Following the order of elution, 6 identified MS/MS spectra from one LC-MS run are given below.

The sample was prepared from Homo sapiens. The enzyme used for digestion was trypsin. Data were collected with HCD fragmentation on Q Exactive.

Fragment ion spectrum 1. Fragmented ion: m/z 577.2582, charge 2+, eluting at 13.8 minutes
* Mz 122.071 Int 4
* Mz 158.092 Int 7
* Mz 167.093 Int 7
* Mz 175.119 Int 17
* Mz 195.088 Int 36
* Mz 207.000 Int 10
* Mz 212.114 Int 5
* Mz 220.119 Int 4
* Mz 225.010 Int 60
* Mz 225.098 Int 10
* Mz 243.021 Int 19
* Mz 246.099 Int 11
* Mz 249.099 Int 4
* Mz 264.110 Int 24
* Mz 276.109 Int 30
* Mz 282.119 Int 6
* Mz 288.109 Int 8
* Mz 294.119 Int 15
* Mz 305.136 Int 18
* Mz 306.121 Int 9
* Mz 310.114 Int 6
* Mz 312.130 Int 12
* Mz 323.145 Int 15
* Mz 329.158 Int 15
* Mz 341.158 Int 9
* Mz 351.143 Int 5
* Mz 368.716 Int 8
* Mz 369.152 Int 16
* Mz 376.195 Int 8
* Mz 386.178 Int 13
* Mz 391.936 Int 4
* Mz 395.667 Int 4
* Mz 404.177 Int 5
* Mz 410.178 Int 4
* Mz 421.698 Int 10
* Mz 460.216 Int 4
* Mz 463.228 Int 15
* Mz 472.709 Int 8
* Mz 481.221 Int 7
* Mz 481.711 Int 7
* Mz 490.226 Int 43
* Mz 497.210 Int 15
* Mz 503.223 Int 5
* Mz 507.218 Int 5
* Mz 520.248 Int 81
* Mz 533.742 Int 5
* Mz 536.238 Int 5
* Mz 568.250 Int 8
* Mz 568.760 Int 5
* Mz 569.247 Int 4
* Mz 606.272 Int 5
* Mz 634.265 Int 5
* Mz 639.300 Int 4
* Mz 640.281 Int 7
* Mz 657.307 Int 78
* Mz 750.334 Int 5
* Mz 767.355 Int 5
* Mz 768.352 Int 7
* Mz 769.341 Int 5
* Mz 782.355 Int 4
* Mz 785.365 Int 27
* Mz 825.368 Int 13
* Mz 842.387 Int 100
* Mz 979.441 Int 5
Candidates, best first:
1) SSHGQHGSGSGR	99%
Calculated mass: 1152.5020 Da | Error: -0.2 ppm | Matched intensity: 70% | Bond coverage: 9 of 11 | Precursor neutral mass: 1152.502 Da
Peaks accounted for: 842.387 [y9] | 520.248 [y6] | 657.307 [y7] | 490.226 [y10^2] | 195.088 [internal HG] | 785.365 [y8] | 264.110 [internal SHG-18] | 175.119 [y1] | 369.152 [b4] | 294.119 [b3-18] | 329.158 [y7^2] | 463.228 [y5] | 497.210 [b5] | 323.145 [internal HGQ] | 825.368 [y9-17] | 312.130 [b3] | 421.698 [y9^2] | 225.098 [internal SH] | 341.158 [a4] | 376.195 [y4] | 568.250 [prec-18^2] | 640.281 [y7-17] | 167.093 [internal HG-28] | 158.092 [y1-17] | 481.711 [y10-17^2] | 481.221 [y10-18^2] | 282.119 [internal SHG] | 979.441 [y10] | 533.742 [y11^2] | 351.143 [b4-18] | 606.272 [a6] | 634.265 [b6] | 767.355 [y8-18] | 503.223 [y6-17] | 410.178 [internal SHGQ] | 639.300 [y7-18]

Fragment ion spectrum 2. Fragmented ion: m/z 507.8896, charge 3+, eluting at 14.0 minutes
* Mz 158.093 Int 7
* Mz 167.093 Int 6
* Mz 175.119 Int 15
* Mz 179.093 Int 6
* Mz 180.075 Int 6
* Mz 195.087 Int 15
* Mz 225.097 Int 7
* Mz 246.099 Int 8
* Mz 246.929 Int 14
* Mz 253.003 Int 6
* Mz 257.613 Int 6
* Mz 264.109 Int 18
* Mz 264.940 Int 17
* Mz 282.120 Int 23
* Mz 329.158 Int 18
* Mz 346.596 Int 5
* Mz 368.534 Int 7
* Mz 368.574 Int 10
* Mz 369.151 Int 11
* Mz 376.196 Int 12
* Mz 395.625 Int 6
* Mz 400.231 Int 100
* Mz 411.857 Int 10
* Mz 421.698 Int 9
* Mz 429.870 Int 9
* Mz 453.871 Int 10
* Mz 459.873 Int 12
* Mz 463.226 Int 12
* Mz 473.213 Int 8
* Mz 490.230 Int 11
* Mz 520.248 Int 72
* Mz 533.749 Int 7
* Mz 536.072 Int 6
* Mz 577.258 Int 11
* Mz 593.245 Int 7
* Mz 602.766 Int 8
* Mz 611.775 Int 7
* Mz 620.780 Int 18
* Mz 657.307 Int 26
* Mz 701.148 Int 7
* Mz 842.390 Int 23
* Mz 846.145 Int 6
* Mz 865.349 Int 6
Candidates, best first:
1) SGHSSSHGQHGSGSGR	99%
Calculated mass: 1520.6465 Da | Error: +0.3 ppm | Matched intensity: 58% | Bond coverage: 11 of 15 | Precursor neutral mass: 1520.647 Da
Peaks accounted for: 520.248 [y6] | 657.307 [y7] | 282.120 [b3] | 842.390 [y9] | 264.109 [b3-18] | 620.780 [y13^2] | 329.158 [y7^2] | 195.087 [internal GH] | 175.119 [y1] | 459.873 [y14^3] | 376.196 [y4] | 463.226 [y5] | 577.258 [y12^2] | 369.151 [b4] | 490.230 [y10^2] | 421.698 [y9^2] | 158.093 [y1-17] | 593.245 [b13-18^2] | 225.097 [internal HS] | 611.775 [y13-18^2] | 533.749 [y11^2] | 865.349 [b9] | 167.093 [internal GH-28]

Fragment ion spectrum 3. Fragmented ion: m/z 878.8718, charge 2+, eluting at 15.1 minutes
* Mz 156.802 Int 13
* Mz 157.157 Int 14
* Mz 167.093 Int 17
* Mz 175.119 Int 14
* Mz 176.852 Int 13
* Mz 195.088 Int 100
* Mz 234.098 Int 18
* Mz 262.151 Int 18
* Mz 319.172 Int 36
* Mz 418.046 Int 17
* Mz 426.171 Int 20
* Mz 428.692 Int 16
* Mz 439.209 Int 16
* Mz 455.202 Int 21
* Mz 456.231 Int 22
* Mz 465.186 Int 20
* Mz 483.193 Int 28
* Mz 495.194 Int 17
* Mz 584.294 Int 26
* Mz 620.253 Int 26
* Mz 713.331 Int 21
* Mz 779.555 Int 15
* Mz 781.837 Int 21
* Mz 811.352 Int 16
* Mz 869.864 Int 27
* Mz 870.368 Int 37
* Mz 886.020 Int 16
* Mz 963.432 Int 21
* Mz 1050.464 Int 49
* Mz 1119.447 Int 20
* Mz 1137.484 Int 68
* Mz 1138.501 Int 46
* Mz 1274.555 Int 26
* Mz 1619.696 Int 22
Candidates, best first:
1) HGSGSGHSSSYEQHGSR	99%
Calculated mass: 1755.7309 Da | Error: -1.1 ppm | Matched intensity: 75% | Bond coverage: 13 of 16 | Precursor neutral mass: 1755.729 Da
Peaks accounted for: 195.088 [b2] | 1137.484 [y10] | 1050.464 [y9] | 870.368 [prec-17^2] | 319.172 [y3] | 483.193 [b6] | 869.864 [prec-18^2] | 620.253 [b7] | 1274.555 [y11] | 584.294 [y5] | 1619.696 [y16] | 456.231 [y4] | 963.432 [y8] | 455.202 [a6] | 713.331 [y6] | 781.837 [y15^2] | 426.171 [b5] | 465.186 [b6-18] | 262.151 [y2] | 167.093 [a2] | 439.209 [y4-17] | 175.119 [y1]

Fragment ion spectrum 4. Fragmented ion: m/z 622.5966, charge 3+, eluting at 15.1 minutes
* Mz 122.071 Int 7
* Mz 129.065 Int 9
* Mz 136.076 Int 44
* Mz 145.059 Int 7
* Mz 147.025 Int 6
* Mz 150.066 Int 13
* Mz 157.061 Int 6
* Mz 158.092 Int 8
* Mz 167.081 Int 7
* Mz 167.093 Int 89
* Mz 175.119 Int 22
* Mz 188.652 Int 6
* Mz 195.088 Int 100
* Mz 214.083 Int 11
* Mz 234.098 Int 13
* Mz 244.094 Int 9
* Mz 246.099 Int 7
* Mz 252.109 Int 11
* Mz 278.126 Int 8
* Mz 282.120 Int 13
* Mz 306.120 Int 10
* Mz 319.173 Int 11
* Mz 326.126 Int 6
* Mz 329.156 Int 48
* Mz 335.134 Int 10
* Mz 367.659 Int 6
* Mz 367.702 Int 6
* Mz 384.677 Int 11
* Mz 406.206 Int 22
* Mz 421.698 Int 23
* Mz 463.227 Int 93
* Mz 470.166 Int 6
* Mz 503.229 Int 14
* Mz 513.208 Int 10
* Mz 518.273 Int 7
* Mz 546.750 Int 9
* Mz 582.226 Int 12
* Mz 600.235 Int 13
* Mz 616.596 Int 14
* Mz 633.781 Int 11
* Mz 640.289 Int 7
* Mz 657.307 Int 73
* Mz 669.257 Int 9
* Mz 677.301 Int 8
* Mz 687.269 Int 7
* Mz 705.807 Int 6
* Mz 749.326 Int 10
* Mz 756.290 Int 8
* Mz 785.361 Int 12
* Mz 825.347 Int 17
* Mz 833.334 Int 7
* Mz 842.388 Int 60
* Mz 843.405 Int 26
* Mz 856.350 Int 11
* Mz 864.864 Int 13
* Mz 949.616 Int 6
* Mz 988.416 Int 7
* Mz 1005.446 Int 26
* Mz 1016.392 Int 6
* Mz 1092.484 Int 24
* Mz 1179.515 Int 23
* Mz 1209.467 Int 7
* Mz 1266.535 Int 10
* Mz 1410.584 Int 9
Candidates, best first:
1) HGSSSGSSSSYGQH(cam)GSGSR	90%
Calculated mass: 1864.7684 Da | Error: -0.3 ppm | Matched intensity: 82% | Bond coverage: 17 of 18 | Precursor neutral mass: 1864.768 Da
Peaks accounted for: 195.088 [b2] | 463.227 [y5] | 167.093 [a2] | 657.307 [y6] | 842.388 [y8] | 329.156 [y6^2] | 136.076 [immonium Y] | 1005.446 [y9] | 1092.484 [y10] | 1179.515 [y11] | 421.698 [y8^2] | 406.206 [y4] | 175.119 [y1] | 616.596 [prec-18^3] | 503.229 [y9^2] | 282.120 [b3] | 600.235 [b7] | 864.864 [y18^2] | 785.361 [y7] | 582.226 [b7-18] | 384.677 [y7-17^2] | 633.781 [y12^2] | 856.350 [y18-17^2] | 252.109 [internal H(cam)G] | 319.173 [y3] | 749.326 [y15^2] | 335.134 [b8-18^2] | 1266.535 [y12] | 513.208 [b6] | 546.750 [y10^2] | 669.257 [b8-18] | 1410.584 [y14] | 677.301 [y13^2] | 158.092 [y1-17] | 756.290 [b9-18] | 145.059 [internal GS] | 640.289 [y6-17] | 1209.467 [b13] | 988.416 [y9-17] | 687.269 [b8] | 705.807 [y14^2]

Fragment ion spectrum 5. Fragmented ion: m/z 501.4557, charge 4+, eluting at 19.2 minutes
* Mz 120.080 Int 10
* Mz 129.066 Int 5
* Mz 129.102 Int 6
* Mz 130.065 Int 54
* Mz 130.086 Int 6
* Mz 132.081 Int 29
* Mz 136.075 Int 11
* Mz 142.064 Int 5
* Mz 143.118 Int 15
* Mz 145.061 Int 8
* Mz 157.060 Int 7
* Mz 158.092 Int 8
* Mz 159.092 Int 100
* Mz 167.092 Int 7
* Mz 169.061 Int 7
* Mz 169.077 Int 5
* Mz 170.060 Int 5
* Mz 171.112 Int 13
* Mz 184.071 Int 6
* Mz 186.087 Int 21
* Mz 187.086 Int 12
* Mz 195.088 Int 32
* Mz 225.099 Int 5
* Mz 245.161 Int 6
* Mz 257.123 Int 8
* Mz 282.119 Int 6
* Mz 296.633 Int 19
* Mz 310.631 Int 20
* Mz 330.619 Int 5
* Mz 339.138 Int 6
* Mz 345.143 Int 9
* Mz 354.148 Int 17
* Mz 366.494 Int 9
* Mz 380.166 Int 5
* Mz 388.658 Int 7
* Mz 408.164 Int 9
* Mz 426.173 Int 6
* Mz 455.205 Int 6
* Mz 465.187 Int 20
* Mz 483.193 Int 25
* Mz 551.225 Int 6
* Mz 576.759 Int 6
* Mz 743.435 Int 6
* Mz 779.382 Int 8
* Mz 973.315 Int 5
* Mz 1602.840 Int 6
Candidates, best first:
1) HGSGSGHSSSYGQHGSGSGWS	90%
Calculated mass: 2001.7950 Da | Error: -0.6 ppm | Matched intensity: 55% | Bond coverage: 8 of 20 | Precursor neutral mass: 2001.794 Da
Peaks accounted for: 159.092 [immonium W] | 195.088 [b2] | 483.193 [b6] | 186.087 [internal GQ] | 465.187 [b6-18] | 310.631 [b7^2] | 354.148 [b8^2] | 136.075 [immonium Y] | 345.143 [b8-18^2] | 408.164 [b5-18] | 145.061 [internal GS] | 158.092 [internal GQ-28] | 388.658 [b9-18^2] | 167.092 [a2] | 339.138 [b4] | 551.225 [b12^2] | 282.119 [b3] | 426.173 [b5] | 380.166 [internal GQHG] | 225.099 [internal HS]

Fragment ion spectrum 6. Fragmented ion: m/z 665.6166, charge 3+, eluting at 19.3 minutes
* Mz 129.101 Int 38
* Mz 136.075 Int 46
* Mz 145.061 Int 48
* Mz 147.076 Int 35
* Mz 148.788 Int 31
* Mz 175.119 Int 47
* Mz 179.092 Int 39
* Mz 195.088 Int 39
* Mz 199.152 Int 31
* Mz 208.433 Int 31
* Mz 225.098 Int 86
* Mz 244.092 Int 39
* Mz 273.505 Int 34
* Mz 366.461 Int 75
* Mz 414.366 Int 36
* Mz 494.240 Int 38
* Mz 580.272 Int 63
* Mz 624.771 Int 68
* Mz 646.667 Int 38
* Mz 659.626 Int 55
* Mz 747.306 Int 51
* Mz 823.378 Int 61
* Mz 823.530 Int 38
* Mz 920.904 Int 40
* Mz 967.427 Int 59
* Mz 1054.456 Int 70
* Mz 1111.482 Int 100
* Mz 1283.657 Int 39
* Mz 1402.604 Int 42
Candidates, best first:
1) HSSSYGQHGSGSGWSSSSGR	90%
Calculated mass: 1993.8263 Da | Error: +0.8 ppm | Matched intensity: 52% | Bond coverage: 8 of 19 | Precursor neutral mass: 1993.828 Da
Peaks accounted for: 1111.482 [y12] | 225.098 [b2] | 1054.456 [y11] | 624.771 [y13^2] | 580.272 [y6] | 823.378 [y8] | 967.427 [y10] | 747.306 [b7] | 145.061 [internal GS] | 175.119 [y1] | 136.075 [immonium Y] | 195.088 [internal HG]